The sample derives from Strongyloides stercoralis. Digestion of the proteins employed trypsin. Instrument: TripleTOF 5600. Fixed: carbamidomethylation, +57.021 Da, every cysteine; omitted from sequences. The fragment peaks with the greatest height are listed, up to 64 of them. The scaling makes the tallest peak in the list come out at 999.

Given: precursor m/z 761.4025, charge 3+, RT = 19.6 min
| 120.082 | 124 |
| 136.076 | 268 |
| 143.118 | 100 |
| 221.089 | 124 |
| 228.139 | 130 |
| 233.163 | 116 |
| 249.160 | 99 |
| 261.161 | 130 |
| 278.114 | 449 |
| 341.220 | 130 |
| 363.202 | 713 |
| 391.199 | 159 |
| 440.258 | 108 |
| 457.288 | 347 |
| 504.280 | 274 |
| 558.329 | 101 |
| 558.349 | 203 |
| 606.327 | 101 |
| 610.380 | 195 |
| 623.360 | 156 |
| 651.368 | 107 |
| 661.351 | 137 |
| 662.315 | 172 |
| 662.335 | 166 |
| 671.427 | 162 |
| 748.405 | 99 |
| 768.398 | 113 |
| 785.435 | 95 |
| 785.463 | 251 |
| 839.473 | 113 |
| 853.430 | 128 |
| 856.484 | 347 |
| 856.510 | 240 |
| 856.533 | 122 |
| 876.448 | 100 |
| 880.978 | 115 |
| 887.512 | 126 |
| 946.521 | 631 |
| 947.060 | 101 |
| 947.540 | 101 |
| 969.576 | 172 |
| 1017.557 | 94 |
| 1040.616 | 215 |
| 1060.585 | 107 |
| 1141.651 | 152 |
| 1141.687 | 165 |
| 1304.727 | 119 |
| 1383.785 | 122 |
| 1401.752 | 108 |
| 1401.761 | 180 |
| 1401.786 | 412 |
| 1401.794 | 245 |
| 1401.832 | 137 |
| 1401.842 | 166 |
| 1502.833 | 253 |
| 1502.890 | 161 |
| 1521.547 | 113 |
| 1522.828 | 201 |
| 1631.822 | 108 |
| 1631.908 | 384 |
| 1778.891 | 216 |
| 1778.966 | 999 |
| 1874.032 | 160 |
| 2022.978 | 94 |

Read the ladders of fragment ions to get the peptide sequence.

For the precursor at m/z 761.4025 in charge state 3+, the neutral mass is 2281.186 Da.

y series, C-terminal end first, starting from the mass of water plus a proton (19.018):
y 457.288: +438.270 = unidentified residues
y 558.329: +101.041 = T
y 671.427: +113.098 = L/I
y 785.463: +114.036 = N
y 856.510: +71.047 = A
y 969.576: +113.066 = L/I
y 1040.616: +71.040 = A
y 1141.651: +101.035 = T
y 1304.727: +163.076 = Y
y 1401.786: +97.059 = P
y 1502.833: +101.047 = T
The last y ion falls 779.36 short of MH+, which corresponds to unidentified residues

The b series is read from the N-terminus and starts from a proton (1.007):
b2 221.089: +220.082 = tentatively G + Y, order unknown
b3 278.114: +57.025 = G
b4 391.199: +113.085 = L/I
b5 504.280: +113.081 = L/I

From b 504.280, y 1502.833 and the neutral mass: 276.09 = tentatively E + M(+15.99), order unknown

Combined: [220.082 Da]GLL[276.09 Da]TPYTALANLT[438.270 Da]. These steps give only the mass of each gap. Mass does not tell L from I, so L stands for either.

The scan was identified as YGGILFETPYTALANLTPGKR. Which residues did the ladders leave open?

YG accounts for the 220.082 gap (calc. 220.085).
FE accounts for the 276.09 gap (calc. 276.111).
PGKR accounts for the 438.270 gap (calc. 438.270).
Total: 2281.211 Da calculated, 2281.186 Da from the precursor.

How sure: probable
Labelled peaks:
ion	m/z
y16	1778.966
a4	363.202
y17^2	946.521
b3	278.114
y13	1401.786
y4	457.288
b5	504.280
Y immonium	136.076
y14	1502.833
y7	785.463
y8	856.510
y10	1040.616
y9	969.576
y6	671.427
y17-18	1874.032
b4	391.199
y11	1141.651
internal LF	261.161
internal GGIL	341.220
F immonium	120.082
b2	221.089
y13-18	1383.785
y12	1304.727
internal LF-28	233.163
y16-18^2	880.978
y8-17	839.473
y4-17	440.258
y5	558.329